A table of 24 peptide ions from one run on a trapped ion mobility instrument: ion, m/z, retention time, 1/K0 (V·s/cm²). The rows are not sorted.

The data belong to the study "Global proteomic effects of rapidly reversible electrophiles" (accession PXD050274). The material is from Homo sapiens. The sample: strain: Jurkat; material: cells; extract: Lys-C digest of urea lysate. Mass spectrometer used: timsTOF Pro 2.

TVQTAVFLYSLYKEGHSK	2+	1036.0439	37.1	1.266
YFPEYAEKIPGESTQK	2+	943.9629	29.1	1.111
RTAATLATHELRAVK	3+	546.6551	20.0	0.865
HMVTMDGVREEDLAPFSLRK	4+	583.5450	32.1	0.865
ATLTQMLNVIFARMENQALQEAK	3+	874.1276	56.3	1.050
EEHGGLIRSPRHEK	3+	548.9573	12.8	0.784
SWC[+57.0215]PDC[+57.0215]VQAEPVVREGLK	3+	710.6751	31.0	0.935
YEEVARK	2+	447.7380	12.5	0.753
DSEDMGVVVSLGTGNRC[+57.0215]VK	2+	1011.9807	31.8	1.242
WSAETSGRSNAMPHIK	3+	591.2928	22.7	0.854
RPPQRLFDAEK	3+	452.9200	19.9	0.771
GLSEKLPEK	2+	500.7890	19.7	0.828
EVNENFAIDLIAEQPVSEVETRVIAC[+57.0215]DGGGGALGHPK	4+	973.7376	45.0	1.131
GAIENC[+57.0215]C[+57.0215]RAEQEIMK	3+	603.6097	24.5	0.818
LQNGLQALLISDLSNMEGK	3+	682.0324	49.6	0.927
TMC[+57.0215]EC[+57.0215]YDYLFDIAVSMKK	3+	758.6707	44.9	0.963
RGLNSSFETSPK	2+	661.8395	20.5	0.968
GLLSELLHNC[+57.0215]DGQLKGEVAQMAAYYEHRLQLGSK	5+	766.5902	47.5	0.937
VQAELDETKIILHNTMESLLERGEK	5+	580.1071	43.2	0.864
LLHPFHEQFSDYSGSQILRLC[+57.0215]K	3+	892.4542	34.2	1.099
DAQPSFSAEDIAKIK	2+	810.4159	31.7	1.086
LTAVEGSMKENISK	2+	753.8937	22.5	1.020
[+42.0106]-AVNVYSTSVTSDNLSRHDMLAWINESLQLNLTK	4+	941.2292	51.6	1.093
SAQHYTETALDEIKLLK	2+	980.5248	34.9	1.220